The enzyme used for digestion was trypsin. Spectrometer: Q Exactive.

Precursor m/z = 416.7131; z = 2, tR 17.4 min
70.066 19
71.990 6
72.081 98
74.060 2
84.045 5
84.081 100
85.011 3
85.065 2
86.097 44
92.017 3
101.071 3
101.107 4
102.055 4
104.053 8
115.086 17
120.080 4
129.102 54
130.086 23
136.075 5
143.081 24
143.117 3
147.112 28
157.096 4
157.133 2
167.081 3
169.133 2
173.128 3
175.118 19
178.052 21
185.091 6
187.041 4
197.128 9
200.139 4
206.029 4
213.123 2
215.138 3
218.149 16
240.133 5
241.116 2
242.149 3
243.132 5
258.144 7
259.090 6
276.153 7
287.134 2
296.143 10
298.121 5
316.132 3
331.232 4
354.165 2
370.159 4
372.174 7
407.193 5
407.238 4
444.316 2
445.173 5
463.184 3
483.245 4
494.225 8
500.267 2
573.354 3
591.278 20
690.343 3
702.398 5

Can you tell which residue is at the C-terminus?
K (lysine).

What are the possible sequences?
AAVPSMEK (confidence 99%)

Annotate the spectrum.
84.081  K-NH3 immonium
72.081  V immonium
129.102  y1-H2O
147.112  y1
143.081  b2
130.086  y1-NH3
591.278  y5
70.066  P immonium
115.086  a2
296.143  y5++
197.128  VP internal
104.053  M immonium
494.225  y4
258.144  y2-H2O
276.153  y2
185.091  PS internal
407.193  y3
84.045  E-H2O immonium
445.173  PSME internal
298.121  PSM-H2O internal
101.107  K immonium
157.096  PS-CO internal
102.055  E immonium
316.132  PSM internal
242.149  b3
167.081  PS-H2O internal
690.343  y6
169.133  VP-CO internal
287.134  y5-H2O++

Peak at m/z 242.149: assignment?
m/z 242.149 is due to b3, that is, the first 3 residues (AAV), charge 1+.

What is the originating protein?
Glutamate-1-semialdehyde 2,1-aminomutase (hemL, A0A0K2GJ57), residues 103 to 110.

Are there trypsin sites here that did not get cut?
Missed sites: 0.

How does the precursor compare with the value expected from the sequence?
Theory gives m/z 416.7153; the error is then -5.3 ppm.